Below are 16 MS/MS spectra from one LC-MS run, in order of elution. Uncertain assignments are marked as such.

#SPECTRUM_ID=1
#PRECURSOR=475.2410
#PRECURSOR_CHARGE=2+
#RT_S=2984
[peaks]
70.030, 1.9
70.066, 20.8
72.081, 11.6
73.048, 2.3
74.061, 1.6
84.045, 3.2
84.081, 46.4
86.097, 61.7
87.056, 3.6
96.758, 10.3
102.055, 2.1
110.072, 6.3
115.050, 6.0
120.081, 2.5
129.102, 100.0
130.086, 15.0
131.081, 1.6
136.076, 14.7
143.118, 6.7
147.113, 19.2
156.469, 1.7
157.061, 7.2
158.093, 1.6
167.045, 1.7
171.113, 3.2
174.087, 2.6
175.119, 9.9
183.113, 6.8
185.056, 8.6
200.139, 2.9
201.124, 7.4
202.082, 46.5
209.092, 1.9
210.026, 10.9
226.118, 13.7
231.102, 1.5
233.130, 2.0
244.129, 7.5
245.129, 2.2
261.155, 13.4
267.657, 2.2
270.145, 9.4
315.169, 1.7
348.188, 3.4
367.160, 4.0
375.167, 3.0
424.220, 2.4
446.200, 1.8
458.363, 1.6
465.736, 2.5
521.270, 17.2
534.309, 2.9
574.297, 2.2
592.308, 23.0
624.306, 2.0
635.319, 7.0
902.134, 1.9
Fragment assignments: 147.113 y1, 261.155 y2, 424.220 y3, 521.270 y4, 635.319 y5, 202.082 b2, 315.169 b3, 129.102 y1-H2O, 130.086 y1-NH3, 244.129 y2-NH3, 185.056 b2-NH3, 174.087 a2, 375.167 int NPY, 70.066 imm. P, 84.081 imm. K-NH3, 86.097 imm. L/I, 87.056 imm. N, 136.076 imm. Y
Top candidate: SNINPYNK (prob. 0.95)
PTMs: none
Monoisotopic mass: 948.4665 Da
Precursor error: +1.0 ppm
Precursor neutral mass: 948.467 Da
Residues whose order the peaks leave open: S1-N2

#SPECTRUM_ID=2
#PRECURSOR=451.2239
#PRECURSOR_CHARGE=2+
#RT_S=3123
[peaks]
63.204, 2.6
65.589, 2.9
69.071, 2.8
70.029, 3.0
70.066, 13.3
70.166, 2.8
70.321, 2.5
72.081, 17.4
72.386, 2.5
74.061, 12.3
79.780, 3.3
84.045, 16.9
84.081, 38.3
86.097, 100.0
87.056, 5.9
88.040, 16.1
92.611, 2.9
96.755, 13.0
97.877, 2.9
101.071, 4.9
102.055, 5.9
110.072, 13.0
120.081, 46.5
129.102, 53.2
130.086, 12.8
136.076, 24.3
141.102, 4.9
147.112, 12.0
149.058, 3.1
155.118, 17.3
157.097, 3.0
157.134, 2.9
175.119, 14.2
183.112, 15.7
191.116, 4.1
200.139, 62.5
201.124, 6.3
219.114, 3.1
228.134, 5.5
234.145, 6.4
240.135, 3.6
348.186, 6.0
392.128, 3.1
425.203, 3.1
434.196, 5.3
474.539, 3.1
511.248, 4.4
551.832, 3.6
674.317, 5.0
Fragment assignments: 147.112 y1, 234.145 y2, 348.186 y3, 511.248 y4, 674.317 y5, 228.134 b2, 129.102 y1-H2O, 130.086 y1-NH3, 87.056 a1, 200.139 a2, 84.081 imm. K-NH3, 86.097 imm. L/I, 136.076 imm. Y
Top candidate: NIYYNSK (prob. 0.85)
PTMs: none
Monoisotopic mass: 900.4341 Da
Precursor error: -1.0 ppm
Precursor neutral mass: 900.433 Da
Residues whose order the peaks leave open: N1-I2

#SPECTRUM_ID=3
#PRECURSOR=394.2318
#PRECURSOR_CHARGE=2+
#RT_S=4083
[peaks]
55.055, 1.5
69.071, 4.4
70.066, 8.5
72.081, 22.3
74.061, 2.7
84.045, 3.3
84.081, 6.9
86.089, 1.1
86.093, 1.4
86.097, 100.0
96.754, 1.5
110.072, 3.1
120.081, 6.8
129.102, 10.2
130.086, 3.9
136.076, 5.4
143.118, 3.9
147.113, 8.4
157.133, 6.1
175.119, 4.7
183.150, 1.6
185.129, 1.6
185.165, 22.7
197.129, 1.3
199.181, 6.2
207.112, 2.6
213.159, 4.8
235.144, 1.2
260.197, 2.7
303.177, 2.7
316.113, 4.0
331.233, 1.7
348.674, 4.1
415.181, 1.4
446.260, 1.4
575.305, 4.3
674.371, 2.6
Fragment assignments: 147.113 y1, 260.197 y2, 331.233 y3, 446.260 y4, 575.305 y5, 674.371 y6, 213.159 b2, 129.102 y1-H2O, 130.086 y1-NH3, 185.165 a2, 157.133 int AI-CO, 185.129 int AI, 316.113 int EDA, 415.181 int VEDA, 72.081 imm. V, 84.045 imm. E-H2O, 84.081 imm. K-NH3, 86.097 imm. L/I
Top candidate: IVEDAIK (prob. 0.95)
PTMs: none
Monoisotopic mass: 786.4487 Da
Precursor error: +0.4 ppm
Precursor neutral mass: 786.449 Da
Residues whose order the peaks leave open: none

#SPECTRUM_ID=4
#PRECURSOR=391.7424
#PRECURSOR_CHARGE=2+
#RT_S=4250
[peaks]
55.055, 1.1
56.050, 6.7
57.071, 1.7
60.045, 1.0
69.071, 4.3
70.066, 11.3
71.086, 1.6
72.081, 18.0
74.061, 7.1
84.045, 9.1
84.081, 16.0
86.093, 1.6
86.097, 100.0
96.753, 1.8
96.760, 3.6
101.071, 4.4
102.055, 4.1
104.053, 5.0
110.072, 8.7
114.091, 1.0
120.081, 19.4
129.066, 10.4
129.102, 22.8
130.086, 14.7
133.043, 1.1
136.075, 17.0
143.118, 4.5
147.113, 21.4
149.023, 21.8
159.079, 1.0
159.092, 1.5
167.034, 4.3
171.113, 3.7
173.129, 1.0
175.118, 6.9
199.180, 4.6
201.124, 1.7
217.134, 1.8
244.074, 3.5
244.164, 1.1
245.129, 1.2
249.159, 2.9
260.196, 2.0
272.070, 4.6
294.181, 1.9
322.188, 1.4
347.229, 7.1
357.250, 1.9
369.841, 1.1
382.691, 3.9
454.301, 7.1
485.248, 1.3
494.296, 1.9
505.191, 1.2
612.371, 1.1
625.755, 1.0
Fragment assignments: 147.113 y1, 260.196 y2, 357.250 y3, 454.301 y4, 612.371 y6, 171.113 b2, 129.102 y1-H2O, 130.086 y1-NH3, 143.118 a2, 60.045 imm. S, 70.066 imm. P, 84.081 imm. K-NH3, 86.097 imm. L/I
Top candidate: LGSAPPIK (prob. 0.75)
Precursor neutral mass: 781.470 Da

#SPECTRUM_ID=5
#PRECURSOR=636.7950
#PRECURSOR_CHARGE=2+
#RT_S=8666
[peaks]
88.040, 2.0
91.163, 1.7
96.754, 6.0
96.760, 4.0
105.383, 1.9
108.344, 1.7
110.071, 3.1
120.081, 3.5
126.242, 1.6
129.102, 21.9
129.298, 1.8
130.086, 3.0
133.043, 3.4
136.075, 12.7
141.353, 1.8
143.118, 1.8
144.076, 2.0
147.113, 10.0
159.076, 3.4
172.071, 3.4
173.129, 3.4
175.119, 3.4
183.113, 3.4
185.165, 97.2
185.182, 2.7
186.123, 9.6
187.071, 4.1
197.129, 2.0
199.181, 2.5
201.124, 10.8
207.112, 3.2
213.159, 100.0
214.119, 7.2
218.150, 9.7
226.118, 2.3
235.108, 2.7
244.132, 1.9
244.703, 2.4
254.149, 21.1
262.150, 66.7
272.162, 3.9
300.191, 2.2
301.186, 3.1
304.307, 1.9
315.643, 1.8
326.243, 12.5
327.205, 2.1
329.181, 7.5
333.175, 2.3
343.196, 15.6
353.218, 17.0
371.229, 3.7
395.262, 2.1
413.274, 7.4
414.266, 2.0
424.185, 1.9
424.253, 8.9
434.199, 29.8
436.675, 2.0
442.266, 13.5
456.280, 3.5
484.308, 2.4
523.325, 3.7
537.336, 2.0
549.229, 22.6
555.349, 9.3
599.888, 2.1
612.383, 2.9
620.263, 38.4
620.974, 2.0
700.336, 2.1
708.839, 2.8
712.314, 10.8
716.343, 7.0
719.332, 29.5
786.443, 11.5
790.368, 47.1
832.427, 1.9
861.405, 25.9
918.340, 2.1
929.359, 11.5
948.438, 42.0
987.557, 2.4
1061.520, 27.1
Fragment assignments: none made
Top candidate: no confident match
Precursor neutral mass: 1271.575 Da

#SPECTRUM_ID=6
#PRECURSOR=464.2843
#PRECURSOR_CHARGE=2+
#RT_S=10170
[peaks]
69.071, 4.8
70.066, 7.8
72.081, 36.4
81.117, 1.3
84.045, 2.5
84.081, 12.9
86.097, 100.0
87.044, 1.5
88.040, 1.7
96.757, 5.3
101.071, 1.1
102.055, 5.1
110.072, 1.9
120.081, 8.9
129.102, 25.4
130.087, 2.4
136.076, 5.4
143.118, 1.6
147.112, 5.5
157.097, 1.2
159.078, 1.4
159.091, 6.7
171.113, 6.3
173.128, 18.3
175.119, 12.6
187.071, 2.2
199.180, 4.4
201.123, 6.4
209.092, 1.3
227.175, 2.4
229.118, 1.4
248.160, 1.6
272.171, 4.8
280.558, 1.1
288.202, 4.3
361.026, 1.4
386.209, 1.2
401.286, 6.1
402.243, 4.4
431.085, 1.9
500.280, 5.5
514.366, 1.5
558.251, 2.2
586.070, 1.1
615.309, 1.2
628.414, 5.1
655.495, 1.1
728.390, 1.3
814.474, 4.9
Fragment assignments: 175.119 y1, 288.202 y2, 401.286 y3, 514.366 y4, 628.414 y5, 814.474 y7, 171.113 b2, 143.118 a2, 159.078 int GE-CO, 187.071 int GE, 199.180 int LI-CO, 227.175 int LI, 84.045 imm. E-H2O, 86.097 imm. L/I, 102.055 imm. E
Top candidate: IGENLILR (prob. 0.98)
PTMs: none
Monoisotopic mass: 926.5549 Da
Precursor error: -0.9 ppm
Precursor neutral mass: 926.554 Da
Residues whose order the peaks leave open: none

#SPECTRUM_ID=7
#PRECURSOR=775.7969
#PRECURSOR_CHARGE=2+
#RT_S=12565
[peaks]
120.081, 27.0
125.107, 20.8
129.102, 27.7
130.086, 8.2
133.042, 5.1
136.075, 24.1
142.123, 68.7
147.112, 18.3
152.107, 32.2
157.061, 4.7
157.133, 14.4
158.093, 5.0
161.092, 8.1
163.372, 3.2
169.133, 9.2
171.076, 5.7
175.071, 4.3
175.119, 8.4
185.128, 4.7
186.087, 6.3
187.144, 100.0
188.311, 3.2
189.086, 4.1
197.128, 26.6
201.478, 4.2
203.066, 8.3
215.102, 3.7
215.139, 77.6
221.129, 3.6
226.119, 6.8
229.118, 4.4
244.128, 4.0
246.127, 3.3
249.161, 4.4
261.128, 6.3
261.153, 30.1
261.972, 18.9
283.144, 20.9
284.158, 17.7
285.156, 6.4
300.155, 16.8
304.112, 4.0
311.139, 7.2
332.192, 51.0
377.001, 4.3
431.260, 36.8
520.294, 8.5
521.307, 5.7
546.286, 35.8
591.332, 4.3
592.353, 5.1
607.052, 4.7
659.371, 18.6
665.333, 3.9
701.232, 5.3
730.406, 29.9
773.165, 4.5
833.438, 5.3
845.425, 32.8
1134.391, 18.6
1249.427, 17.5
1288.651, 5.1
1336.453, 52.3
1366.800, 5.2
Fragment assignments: none made
Top candidate: unidentified
Precursor neutral mass: 1549.579 Da

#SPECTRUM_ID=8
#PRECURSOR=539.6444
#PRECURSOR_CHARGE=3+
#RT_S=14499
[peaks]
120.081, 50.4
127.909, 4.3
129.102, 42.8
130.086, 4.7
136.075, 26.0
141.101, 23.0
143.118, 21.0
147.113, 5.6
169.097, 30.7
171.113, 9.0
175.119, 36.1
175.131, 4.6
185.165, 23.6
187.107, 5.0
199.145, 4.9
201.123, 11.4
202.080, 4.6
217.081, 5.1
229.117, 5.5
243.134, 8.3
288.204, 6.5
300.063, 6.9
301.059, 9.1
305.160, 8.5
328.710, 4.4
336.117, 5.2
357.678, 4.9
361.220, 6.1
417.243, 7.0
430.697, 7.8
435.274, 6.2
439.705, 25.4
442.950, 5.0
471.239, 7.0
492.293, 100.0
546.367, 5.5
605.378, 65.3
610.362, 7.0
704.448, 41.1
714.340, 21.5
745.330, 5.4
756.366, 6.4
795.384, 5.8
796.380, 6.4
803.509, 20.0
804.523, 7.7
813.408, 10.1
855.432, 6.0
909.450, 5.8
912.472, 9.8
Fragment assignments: none made
Top candidate: none found
Precursor neutral mass: 1615.911 Da

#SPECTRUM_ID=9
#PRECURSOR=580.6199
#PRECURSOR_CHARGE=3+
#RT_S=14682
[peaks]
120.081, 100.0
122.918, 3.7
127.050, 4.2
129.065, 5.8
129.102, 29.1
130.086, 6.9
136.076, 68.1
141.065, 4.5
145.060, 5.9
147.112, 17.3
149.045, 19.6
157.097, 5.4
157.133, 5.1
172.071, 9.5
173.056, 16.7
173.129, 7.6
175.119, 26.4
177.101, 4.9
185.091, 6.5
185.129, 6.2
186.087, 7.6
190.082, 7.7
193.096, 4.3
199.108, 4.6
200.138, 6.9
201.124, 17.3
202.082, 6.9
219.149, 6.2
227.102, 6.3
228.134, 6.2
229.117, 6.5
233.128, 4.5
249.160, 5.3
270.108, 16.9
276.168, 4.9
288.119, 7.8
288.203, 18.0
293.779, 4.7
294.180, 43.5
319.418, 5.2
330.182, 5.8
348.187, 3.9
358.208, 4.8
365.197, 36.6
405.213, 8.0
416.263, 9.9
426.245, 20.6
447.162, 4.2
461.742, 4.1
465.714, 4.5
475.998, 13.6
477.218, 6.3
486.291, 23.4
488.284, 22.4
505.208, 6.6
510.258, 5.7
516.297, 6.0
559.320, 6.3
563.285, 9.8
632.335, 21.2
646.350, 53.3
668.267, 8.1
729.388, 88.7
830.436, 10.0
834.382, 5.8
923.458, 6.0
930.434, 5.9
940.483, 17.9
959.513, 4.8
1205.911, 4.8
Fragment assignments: none made
Top candidate: none found
Precursor neutral mass: 1738.838 Da

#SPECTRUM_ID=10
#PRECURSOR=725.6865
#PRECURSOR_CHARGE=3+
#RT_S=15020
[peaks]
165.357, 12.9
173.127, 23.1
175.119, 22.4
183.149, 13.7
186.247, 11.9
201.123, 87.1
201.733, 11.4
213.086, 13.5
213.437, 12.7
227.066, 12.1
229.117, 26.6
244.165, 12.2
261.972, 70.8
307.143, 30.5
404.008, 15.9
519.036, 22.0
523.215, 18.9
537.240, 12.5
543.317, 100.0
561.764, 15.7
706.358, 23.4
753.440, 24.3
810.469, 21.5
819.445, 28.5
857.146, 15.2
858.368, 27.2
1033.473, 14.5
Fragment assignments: none made
Top candidate: not identified
Precursor neutral mass: 2174.038 Da

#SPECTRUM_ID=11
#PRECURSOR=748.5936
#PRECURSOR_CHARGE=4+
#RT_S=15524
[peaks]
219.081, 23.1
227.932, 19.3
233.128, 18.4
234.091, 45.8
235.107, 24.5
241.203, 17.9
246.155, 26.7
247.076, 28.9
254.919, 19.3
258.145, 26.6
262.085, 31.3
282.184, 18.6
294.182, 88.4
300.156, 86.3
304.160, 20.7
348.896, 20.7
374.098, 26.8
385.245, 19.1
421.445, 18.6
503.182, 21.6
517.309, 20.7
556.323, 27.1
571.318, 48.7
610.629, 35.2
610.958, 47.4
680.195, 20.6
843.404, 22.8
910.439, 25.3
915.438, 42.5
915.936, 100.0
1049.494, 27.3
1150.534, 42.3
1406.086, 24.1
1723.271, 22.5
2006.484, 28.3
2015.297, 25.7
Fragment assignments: none made
Top candidate: none found
Precursor neutral mass: 2990.345 Da

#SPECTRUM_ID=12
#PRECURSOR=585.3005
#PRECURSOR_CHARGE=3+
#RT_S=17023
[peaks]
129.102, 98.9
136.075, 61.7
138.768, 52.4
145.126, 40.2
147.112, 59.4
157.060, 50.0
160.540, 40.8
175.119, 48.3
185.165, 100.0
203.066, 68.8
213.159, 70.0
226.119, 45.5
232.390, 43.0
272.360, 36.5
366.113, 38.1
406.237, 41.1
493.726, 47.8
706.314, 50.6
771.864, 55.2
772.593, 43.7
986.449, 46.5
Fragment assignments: none made
Top candidate: unknown
Precursor neutral mass: 1752.880 Da

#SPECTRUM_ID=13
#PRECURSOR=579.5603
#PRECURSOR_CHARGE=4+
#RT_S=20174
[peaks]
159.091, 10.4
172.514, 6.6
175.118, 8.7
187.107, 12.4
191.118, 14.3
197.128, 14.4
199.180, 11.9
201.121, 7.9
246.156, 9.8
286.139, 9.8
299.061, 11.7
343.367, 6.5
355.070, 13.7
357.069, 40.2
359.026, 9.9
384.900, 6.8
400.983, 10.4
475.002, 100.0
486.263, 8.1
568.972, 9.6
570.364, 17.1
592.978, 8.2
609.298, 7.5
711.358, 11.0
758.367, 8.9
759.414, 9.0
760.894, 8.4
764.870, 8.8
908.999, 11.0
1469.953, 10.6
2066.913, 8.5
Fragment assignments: none made
Top candidate: unidentified
Precursor neutral mass: 2314.212 Da

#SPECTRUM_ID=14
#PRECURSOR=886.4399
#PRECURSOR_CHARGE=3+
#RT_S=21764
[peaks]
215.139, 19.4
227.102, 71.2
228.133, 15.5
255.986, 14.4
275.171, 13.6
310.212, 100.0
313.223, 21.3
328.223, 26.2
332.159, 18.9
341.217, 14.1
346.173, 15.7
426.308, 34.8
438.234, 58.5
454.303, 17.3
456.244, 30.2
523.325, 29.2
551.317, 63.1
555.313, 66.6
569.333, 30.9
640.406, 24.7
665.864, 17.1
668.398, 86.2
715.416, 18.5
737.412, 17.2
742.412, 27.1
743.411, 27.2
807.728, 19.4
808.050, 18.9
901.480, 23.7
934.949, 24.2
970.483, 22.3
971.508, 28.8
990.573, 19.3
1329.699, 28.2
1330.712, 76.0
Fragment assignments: none made
Top candidate: no reliable match
Precursor neutral mass: 2656.298 Da

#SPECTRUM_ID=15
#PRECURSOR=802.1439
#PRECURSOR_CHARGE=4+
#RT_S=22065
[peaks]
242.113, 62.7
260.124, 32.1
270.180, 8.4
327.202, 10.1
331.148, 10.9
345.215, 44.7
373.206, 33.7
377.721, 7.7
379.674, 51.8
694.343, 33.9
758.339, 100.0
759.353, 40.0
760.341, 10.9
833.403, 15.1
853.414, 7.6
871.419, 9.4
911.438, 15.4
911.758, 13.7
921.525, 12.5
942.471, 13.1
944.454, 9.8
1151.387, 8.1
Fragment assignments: none made
Top candidate: no confident match
Precursor neutral mass: 3204.546 Da

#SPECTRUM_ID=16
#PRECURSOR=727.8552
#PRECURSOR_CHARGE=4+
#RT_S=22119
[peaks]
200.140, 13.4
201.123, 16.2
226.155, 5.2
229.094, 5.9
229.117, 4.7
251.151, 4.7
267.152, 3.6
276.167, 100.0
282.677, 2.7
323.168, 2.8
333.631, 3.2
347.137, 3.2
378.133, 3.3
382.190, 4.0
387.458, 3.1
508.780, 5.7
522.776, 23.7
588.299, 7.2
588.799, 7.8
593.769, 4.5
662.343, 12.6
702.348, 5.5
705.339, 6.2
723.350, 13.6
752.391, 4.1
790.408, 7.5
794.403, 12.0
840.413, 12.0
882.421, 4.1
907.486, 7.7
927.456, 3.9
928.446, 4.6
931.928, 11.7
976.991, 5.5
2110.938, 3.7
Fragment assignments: none made
Top candidate: no confident match
Precursor neutral mass: 2907.392 Da

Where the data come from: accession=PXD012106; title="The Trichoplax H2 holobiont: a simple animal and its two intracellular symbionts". Sample: Trichoplax sp. H2. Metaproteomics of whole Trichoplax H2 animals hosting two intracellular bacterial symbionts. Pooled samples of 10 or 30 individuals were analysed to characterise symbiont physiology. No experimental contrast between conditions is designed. Experimental condition: material: whole animals. Cleaved with trypsin. Spectra were recorded on Q Exactive using HCD fragmentation.